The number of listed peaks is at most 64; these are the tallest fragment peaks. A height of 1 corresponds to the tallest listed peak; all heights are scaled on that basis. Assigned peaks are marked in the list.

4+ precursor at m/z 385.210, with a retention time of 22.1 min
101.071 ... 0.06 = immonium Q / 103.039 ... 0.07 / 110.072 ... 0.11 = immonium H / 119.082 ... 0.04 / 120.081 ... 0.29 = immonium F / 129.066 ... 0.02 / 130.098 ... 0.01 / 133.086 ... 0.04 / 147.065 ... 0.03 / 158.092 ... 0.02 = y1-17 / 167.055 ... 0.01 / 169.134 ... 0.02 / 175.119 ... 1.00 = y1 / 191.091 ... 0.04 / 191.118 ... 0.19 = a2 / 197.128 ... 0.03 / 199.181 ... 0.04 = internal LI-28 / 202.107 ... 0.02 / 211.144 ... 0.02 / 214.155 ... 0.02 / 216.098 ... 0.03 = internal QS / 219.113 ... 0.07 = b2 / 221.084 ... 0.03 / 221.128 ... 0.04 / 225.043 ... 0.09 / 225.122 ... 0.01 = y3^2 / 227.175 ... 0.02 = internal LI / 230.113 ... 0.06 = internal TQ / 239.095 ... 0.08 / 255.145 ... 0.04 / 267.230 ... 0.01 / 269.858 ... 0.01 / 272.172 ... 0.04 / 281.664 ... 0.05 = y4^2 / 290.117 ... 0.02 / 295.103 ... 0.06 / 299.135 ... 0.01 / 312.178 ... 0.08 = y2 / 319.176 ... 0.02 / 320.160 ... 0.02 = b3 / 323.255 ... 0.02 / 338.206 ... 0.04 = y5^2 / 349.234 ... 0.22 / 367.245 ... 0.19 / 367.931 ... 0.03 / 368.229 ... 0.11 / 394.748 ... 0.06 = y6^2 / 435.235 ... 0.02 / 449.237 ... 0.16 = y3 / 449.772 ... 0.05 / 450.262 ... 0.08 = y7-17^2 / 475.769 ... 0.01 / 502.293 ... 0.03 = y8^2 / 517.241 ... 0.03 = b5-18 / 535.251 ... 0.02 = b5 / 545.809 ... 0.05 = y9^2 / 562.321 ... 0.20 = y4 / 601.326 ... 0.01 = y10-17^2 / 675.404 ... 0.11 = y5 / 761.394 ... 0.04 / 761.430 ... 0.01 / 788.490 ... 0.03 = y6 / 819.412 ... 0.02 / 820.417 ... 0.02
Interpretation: AFTQSSQLILHHR
Posterior probability: 90%
Close rivals: none in contention
Mods: none
Chemical formula: C68H108N22O19
Intensity explained: 65%
Protein match: Zinc finger protein 420 (ZNF420, Q8TAQ5)
Organism: Homo sapiens
Measured neutral mass: 1536.811 Da
Residues the ladder does not order: A1-F2, S6-Q7

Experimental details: Source species: Homo sapiens. Experimental condition: strain: U2OS; material: cells; extract: SUMO-modified peptides enriched; method: Q Exactive HF, fractionated; fraction: fraction 6. The proteins had been digested by trypsin. Fragment ions were generated by HCD.